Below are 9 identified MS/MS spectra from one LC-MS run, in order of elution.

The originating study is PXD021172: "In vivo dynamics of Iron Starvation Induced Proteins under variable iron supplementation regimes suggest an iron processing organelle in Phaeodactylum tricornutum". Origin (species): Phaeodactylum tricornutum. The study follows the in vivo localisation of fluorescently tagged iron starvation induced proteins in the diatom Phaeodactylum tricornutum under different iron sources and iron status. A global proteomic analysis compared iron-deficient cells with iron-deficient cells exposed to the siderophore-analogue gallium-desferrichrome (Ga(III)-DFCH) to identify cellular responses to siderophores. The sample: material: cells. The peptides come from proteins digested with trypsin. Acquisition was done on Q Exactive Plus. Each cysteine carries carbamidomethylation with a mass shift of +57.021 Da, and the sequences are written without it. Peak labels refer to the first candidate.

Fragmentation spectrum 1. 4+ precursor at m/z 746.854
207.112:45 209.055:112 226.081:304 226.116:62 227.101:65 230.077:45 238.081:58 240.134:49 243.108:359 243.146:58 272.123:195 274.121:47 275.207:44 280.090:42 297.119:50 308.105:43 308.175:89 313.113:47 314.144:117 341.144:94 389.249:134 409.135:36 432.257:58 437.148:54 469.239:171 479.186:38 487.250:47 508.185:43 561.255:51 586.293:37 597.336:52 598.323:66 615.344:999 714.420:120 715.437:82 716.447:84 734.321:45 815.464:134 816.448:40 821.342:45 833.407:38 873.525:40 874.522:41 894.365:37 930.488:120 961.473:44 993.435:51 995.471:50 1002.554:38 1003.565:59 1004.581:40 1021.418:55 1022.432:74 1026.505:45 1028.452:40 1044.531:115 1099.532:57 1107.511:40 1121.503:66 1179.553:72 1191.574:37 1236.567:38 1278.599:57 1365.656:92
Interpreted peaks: {"b(2)-17": 226.081, "internal PE": 227.101, "internal ND": 230.077, "b(2)": 243.108, "internal NK": 243.146, "internal AEA": 272.123, "internal LC": 274.121, "y(2)": 275.207, "b(3)-17": 297.119, "internal CF": 308.105, "y(5)^2": 308.175, "b(3)": 314.144, "internal PEN": 341.144, "y(3)": 389.249, "internal CFE": 437.148, "internal PENK": 469.239, "internal CFEA": 508.185, "y(5)-18": 597.336, "y(5)-17": 598.323, "y(5)": 615.344, "y(6)": 714.420, "y(7)": 815.464, "y(8)": 930.488, "y(17)^2": 961.473, "prec^3": 995.471, "y(9)-18": 1026.505, "y(9)": 1044.531, "y(19)^2": 1099.532, "y(20)^2": 1179.553, "y(12)": 1365.656}
First choice: NQAEALCFEAEKEVSSFNDTVPENKK, near certain
Elemental formula: C127H198N34O47S
Bond coverage: 13 of 25
Protein: Chaperone protein dnaK (dnaK, A0T0H7)
Taxon: Phaeodactylum tricornutum
Precursor neutral mass: 2983.387 Da

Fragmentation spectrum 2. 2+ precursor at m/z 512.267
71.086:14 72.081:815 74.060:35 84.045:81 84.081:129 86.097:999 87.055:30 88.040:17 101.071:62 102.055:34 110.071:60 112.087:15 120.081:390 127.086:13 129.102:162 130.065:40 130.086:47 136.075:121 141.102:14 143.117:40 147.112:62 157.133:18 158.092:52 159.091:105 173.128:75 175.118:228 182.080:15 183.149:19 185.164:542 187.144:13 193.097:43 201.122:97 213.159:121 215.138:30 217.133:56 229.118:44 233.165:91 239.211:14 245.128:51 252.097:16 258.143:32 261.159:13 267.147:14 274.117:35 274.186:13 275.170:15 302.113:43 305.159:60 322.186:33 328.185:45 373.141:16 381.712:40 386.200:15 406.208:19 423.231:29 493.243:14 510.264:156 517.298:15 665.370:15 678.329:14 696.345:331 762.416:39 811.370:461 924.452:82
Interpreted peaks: {"immonium V": 72.081, "immonium T": 74.060, "immonium L/I": 86.097, "immonium D": 88.040, "immonium R-17": 112.087, "immonium F": 120.081, "y(1)-17": 158.092, "immonium W": 159.091, "y(1)": 175.118, "a(2)": 185.164, "internal LD-28": 201.122, "b(2)": 213.159, "internal LD": 229.118, "internal WS": 274.117, "internal DW": 302.113, "y(2)-17": 305.159, "y(2)": 322.186, "b(3)": 328.185, "y(3)-17": 406.208, "y(3)": 423.231, "y(4)-17": 493.243, "y(4)": 510.264, "y(5)-18": 678.329, "y(5)": 696.345, "y(6)": 811.370, "y(7)": 924.452}
First choice: VLDWSTFR, near certain
Elemental formula: C48H70N12O13
Bond coverage: 7 of 7
Protein: DNA-directed RNA polymerase subunit (PHATRDRAFT_15555, B7G9I2)
Taxon: Phaeodactylum tricornutum
Precursor neutral mass: 1022.519 Da

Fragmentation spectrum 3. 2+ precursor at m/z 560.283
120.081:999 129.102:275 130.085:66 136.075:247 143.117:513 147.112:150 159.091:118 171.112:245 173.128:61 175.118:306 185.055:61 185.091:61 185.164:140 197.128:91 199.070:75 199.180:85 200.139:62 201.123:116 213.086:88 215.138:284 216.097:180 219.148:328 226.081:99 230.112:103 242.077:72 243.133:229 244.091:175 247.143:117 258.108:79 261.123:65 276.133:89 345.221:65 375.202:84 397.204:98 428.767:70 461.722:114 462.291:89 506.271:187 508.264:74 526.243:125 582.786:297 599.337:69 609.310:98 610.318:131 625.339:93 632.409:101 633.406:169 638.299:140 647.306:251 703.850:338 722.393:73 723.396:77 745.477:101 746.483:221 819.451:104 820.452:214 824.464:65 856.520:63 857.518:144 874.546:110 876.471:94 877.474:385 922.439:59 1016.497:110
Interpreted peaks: {"immonium F": 120.081, "immonium W": 159.091, "y(1)": 175.118, "a(2)": 216.097, "b(2)-18": 226.081, "b(2)": 244.091, "internal EGPL": 397.204, "y(3)": 508.264, "y(4)": 609.310, "y(5)": 722.393, "y(6)": 819.451, "y(7)": 876.471}
First choice: NEGPLTFWR, near certain
Elemental formula: C52H74N14O14
Bond coverage: 6 of 8
Protein: Uncharacterized protein (PTTT1_LOCUS12726, A0A8J9S1X8)
Taxon: Phaeodactylum tricornutum
Precursor neutral mass: 1118.551 Da

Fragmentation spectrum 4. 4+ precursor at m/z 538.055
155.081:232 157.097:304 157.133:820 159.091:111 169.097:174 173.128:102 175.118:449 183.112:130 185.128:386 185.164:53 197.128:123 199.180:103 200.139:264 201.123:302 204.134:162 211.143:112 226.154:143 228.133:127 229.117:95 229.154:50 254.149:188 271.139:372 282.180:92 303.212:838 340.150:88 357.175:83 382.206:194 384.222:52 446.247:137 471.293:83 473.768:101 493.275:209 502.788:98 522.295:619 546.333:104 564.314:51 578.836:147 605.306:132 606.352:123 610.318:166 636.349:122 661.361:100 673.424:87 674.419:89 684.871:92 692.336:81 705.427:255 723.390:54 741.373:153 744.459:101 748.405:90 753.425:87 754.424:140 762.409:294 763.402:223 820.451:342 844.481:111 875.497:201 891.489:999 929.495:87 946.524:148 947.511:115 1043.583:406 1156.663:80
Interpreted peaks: {"b(2)": 157.097, "y(1)": 175.118, "internal PGV": 254.149, "b(3)": 271.139, "internal LPA": 282.180, "y(2)": 303.212, "internal QLD": 357.175, "internal NLPG": 382.206, "b(4)": 384.222, "y(8)^2": 473.768, "y(9)^2": 522.295, "y(4)": 546.333, "y(10)^2": 578.836, "internal PGVQLD": 610.318, "y(11)^2": 636.349, "y(5)": 661.361, "y(6)": 762.409, "y(7)": 875.497, "y(8)-17": 929.495, "y(8)": 946.524, "y(9)": 1043.583, "y(10)": 1156.663}
First choice: GVNLPGVQLDLPALTDKDKR, near certain
Elemental formula: C94H161N27O30
Bond coverage: 13 of 19
Precursor neutral mass: 2148.191 Da

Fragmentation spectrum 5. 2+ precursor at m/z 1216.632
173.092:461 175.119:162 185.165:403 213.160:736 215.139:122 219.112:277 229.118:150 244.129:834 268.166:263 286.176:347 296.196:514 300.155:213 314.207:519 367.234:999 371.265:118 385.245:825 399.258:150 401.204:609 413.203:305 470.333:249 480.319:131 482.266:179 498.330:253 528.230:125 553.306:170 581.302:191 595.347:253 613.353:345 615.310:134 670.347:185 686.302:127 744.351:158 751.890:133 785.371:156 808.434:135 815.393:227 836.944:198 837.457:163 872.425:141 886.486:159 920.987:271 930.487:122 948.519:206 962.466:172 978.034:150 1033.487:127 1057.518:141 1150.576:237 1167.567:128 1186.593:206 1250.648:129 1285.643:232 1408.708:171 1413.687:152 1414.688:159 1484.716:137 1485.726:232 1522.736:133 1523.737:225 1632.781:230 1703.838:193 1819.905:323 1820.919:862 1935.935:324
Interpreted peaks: {"a(2)": 185.165, "b(2)": 213.160, "internal LTA-18": 268.166, "internal LTA": 286.176, "b(3)-18": 296.196, "internal AID": 300.155, "b(3)": 314.207, "b(4)-18": 367.234, "b(4)": 385.245, "internal LTAI": 399.258, "internal TAID": 401.204, "internal IDPS": 413.203, "a(5)": 470.333, "b(5)-18": 480.319, "b(5)": 498.330, "b(6)-18": 595.347, "b(6)": 613.353, "y(9)": 948.519, "y(11)": 1150.576, "y(15)": 1522.736, "y(15) iso1": 1523.737, "y(18)": 1819.905}
First choice: VLTAIDPSIDSAVSDGKQVEAFAV, very likely
Elemental formula: C107H174N26O38
Bond coverage: 8 of 23
Protein: NAD(P)-binding domain-containing protein (PHATRDRAFT_26382, B7FVE3)
Taxon: Phaeodactylum tricornutum
Precursor neutral mass: 2431.249 Da

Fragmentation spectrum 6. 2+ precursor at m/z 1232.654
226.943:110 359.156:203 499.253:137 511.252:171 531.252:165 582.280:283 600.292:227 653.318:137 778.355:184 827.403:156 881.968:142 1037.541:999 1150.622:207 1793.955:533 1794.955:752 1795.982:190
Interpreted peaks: {"b(4)": 359.156, "b(6)-18": 511.252, "internal PFGSAA": 531.252, "b(7)-18": 582.280, "b(7)": 600.292, "b(8)-18": 653.318, "internal PISWMY": 778.355, "y(6)": 827.403, "y(8)": 1037.541, "y(9)": 1150.622, "y(16)": 1793.955, "y(16) iso1": 1794.955}
First choice: TEGAVAAAPFGSAAILPISWMYIK, very likely
Elemental formula: C116H178N26O31S
Bond coverage: 6 of 23
Protein: Glycine cleavage system P protein (GDCP, B7G5Z8)
Taxon: Phaeodactylum tricornutum
Precursor neutral mass: 2463.293 Da

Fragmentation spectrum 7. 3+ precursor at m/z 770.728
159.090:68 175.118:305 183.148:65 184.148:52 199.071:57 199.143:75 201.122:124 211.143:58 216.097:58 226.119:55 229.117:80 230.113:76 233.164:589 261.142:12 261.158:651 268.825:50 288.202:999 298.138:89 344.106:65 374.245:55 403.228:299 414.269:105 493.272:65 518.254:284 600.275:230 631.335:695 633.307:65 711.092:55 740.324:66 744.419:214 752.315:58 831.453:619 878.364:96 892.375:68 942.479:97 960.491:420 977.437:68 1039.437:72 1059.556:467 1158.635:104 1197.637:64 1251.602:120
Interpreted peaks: {"y(1)": 175.118, "internal LP-28": 183.148, "internal VV": 199.143, "internal SI": 201.122, "internal LP": 211.143, "internal VE": 229.117, "a(2)": 233.164, "b(2)": 261.158, "y(2)": 288.202, "b(3)": 374.245, "y(3)": 403.228, "y(4)": 518.254, "y(5)": 631.335, "y(6)": 744.419, "y(7)": 831.453, "y(8)-18": 942.479, "y(8)": 960.491, "y(9)": 1059.556, "y(10)": 1158.635, "b(11)": 1251.602}
First choice: FLLPASECSFVVESILDDLR, near certain
Elemental formula: C104H164N24O33S
Bond coverage: 12 of 19
Protein: Protein transport protein SEC23 (PTTT1_LOCUS1677, A0A8J9RYP7)
Taxon: Phaeodactylum tricornutum
Precursor neutral mass: 2309.162 Da

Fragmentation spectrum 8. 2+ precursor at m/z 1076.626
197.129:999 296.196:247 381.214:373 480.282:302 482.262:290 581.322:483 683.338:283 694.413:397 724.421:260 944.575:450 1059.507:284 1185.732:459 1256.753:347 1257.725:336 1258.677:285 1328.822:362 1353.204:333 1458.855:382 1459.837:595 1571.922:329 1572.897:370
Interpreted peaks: {"internal PVV": 296.196, "internal PSPV": 381.214, "internal PSPVV": 480.282, "b(5)": 482.262, "b(6)": 581.322, "b(7)": 694.413, "y(10)": 944.575, "y(13)": 1185.732, "y(14)": 1256.753, "y(16)": 1458.855, "y(17)": 1571.922}
First choice: TPSPVVLMAAGALAGSAATLLLK, very likely
Elemental formula: C97H170N24O28S
Bond coverage: 6 of 22
Protein: fructose-bisphosphate aldolase (Fba3, B7G4R3)
Taxon: Phaeodactylum tricornutum
Precursor neutral mass: 2151.237 Da

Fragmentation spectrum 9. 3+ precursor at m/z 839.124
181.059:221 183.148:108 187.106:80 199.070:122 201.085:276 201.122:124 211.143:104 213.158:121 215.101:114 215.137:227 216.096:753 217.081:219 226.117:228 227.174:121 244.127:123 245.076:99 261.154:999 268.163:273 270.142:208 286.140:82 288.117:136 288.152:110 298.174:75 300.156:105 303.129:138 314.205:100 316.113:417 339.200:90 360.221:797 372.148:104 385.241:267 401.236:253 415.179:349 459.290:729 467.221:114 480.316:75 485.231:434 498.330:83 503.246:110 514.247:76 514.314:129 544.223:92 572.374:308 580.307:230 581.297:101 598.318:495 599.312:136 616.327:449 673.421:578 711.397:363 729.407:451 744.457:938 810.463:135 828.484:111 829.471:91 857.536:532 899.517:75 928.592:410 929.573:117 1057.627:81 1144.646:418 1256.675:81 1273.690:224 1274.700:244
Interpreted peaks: {"internal DV-28": 187.106, "b(2)-17": 199.070, "internal AE": 201.085, "internal SL": 201.122, "internal IV": 213.158, "internal DV": 215.101, "internal TL": 215.137, "b(2)": 216.096, "internal ES": 217.081, "internal LL": 227.174, "y(2)-17": 244.127, "internal ED": 245.076, "y(2)": 261.154, "internal SSL-18": 270.142, "internal SEA": 288.117, "internal SSL": 288.152, "internal VAE": 300.156, "b(3)": 303.129, "internal SLL": 314.205, "internal AED": 316.113, "y(3)": 360.221, "b(4)-18": 372.148, "internal ATLV": 385.241, "internal SSLL": 401.236, "internal VAED": 415.179, "y(4)": 459.290, "b(5)-18": 485.231, "b(5)": 503.246, "y(5)": 572.374, "b(6)-18": 598.318, "b(6)": 616.327, "y(6)": 673.421, "b(7)-18": 711.397, "b(7)": 729.407, "y(7)": 744.457, "b(8)-18": 810.463, "b(8)": 828.484, "y(8)": 857.536, "b(9)": 899.517, "y(9)": 928.592, "y(10)": 1057.627, "y(11)": 1144.646, "y(12)-17": 1256.675, "y(12)": 1273.690, "y(12) iso1": 1274.700}
First choice: SQSSLLIVAEDVESEALATLVVNK, near certain
Elemental formula: C109H187N27O40
Bond coverage: 18 of 23
Protein: Mitochondria-targeted chaperonin (CPN60_1, B7FQ72)
Taxon: Phaeodactylum tricornutum
Precursor neutral mass: 2514.350 Da